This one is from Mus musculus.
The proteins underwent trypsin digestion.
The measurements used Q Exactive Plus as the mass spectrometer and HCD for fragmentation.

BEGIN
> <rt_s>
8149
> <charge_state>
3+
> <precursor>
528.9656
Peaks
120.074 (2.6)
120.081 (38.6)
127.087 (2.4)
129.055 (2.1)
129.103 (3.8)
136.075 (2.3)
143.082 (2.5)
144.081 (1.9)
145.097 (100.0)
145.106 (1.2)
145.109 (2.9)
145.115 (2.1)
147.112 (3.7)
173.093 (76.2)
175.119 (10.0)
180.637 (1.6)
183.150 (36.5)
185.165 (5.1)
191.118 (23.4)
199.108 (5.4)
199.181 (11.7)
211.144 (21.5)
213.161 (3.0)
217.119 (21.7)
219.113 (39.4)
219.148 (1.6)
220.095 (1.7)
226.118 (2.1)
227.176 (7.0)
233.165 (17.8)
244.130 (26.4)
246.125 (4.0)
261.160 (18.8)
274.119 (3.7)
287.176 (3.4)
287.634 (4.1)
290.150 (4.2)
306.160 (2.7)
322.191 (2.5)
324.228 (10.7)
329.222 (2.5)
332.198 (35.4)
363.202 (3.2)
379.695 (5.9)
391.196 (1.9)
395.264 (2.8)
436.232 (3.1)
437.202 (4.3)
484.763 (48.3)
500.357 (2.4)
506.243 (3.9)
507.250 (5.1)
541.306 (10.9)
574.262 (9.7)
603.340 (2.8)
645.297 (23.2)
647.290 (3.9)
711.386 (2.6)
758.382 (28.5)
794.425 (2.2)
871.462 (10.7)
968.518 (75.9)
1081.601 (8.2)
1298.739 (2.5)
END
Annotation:
mz,ion
120.081,imm F
143.082,int. AA
145.097,a2
173.093,b2
175.119,y1
183.150,int. LP-28
191.118,int. AF-28
199.181,int. LL-28
211.144,int. LP
219.113,int. AF
226.118,b3-18
227.176,int. LL
233.165,int. FL-28
244.130,b3
261.160,int. FL
287.634,y4^2+
290.150,int. AAF
306.160,y2
322.191,int. LAH
324.228,int. LLP
332.198,int. AFL
363.202,a4
379.695,y6^2+
391.196,b4
395.264,int. PILA
436.232,y7^2+
437.202,y3
484.763,y8^2+
541.306,y9^2+
574.262,y4
645.297,y5
758.382,y6
871.462,y7
968.518,y8
1081.601,y9
Sequences that fit: {"TAAFLLPILAHMMR": 0.99}
Modifications: none | Elemental formula: C73H121N19O16S2 | Theoretical neutral mass: 1583.8680 Da | Precursor mass error: +4.4 ppm | Share of listed intensity explained: 87% | Bond coverage: 12 of 13 | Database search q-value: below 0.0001 | Species: Mus musculus | Neutral mass: 1583.875 Da | Residues the ladder does not order: T1-A2